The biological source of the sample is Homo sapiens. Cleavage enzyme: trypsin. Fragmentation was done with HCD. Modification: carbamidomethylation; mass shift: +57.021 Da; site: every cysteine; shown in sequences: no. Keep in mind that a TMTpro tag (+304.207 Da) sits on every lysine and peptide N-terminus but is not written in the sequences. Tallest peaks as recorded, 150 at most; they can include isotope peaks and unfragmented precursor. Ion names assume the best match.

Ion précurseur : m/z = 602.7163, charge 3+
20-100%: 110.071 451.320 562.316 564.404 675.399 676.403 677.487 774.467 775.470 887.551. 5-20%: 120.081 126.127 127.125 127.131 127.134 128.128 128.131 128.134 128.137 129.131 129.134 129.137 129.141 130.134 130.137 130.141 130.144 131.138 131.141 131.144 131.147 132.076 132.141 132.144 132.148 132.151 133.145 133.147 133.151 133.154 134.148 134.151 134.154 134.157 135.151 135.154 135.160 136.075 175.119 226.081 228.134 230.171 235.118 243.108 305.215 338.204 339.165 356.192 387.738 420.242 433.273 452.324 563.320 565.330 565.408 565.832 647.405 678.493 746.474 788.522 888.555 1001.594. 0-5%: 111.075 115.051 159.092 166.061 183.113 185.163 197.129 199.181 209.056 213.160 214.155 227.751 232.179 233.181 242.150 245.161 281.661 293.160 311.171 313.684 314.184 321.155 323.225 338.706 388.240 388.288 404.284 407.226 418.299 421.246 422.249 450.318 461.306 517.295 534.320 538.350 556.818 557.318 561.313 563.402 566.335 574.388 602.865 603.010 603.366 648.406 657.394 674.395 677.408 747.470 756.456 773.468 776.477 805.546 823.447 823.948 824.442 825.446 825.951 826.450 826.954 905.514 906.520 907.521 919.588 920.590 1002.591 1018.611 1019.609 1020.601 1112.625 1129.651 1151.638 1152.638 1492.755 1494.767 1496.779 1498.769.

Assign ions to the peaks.
451.320,y1 +K
564.404,y2 +I
677.487,y3 +L
805.546,y4 +Q
919.588,y5 +N
433.273,b1 +Q
562.316,b2 +E
675.399,b3 +L
774.467,b4 +V
887.551,b5 +L
1001.594,b6 +N
1129.651,b7 +Q
788.522,y4-NH3
657.394,b3-H2O
756.456,b4-H2O
1112.625,b7-NH3
534.320,a2
647.405,a3
746.474,a4
185.163,int. LV-CO
213.160,int. LV
214.155,int. QL-CO
228.134,int. LN
242.150,int. QL
243.108,int. NQ
356.192,int. LNQ
305.215,intact tag
126.127,reporter
127.125,reporter
127.131,reporter
127.134,reporter
128.128,reporter
128.131,reporter
128.134,reporter
128.137,reporter
129.131,reporter
129.134,reporter
129.137,reporter
129.141,reporter
130.134,reporter
130.137,reporter
130.141,reporter
130.144,reporter
131.138,reporter
131.141,reporter
131.144,reporter
131.147,reporter
132.141,reporter
132.144,reporter
132.148,reporter
132.151,reporter
133.145,reporter
133.147,reporter
133.151,reporter
133.154,reporter
134.148,reporter
134.151,reporter
134.154,reporter
134.157,reporter
135.151,reporter
135.154,reporter
135.160,reporter
452.324,y1 M+1
563.320,b2 M+1
565.408,y2 M+1
648.406,a3 M+1
676.403,b3 M+1
677.408,b3 M+2
678.493,y3 M+1
775.470,b4 M+1
776.477,b4 M+2
888.555,b5 M+1
920.590,y5 M+1
1002.591,b6 M+1

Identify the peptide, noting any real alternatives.
QELVLNQLIK, probability 99%

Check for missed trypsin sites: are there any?
Zero missed sites.

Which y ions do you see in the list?
y1, y2, y3, y4 and y5.

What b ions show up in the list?
b1, b2, b3, b4, b5, b6 and b7.